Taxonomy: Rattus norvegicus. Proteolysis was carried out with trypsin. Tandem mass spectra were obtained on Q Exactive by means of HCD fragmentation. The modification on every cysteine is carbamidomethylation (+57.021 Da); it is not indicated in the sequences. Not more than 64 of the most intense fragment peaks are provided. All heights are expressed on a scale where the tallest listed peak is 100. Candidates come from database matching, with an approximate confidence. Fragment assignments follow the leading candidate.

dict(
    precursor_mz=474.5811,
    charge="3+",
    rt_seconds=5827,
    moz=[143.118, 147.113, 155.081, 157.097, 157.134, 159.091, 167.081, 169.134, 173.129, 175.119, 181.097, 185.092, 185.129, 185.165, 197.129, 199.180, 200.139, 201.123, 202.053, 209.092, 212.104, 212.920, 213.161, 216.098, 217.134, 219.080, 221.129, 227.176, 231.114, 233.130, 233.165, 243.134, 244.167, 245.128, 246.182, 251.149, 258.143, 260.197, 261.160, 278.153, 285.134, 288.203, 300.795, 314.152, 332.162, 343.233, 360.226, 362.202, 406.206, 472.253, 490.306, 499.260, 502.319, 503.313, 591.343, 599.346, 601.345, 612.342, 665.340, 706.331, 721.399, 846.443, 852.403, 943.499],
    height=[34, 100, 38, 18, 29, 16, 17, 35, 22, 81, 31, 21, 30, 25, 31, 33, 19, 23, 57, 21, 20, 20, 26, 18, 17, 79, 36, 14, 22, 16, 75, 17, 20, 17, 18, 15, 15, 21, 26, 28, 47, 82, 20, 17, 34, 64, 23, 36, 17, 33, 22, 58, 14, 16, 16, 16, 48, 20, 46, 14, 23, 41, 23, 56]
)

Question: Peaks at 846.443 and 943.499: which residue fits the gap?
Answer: With a residue mass of 97.053, proline (P) matches the gap of 97.056.

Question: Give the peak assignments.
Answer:
y1	147.113
b2-CH4SO	155.081
b2	219.080
y2-NH3	258.143
b3-H2O	314.152
b3	332.162
y3	362.202
y8²⁺	472.253
y4	499.260
y5	612.342
y7	846.443
y8	943.499

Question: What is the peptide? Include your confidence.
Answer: {"AM[+15.9949]LFPSFIHSQK": 0.99}

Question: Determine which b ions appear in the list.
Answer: b2 and b3.

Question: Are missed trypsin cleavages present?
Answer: There are none.

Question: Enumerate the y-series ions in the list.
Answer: y1, y3, y4, y5, y7 and y8.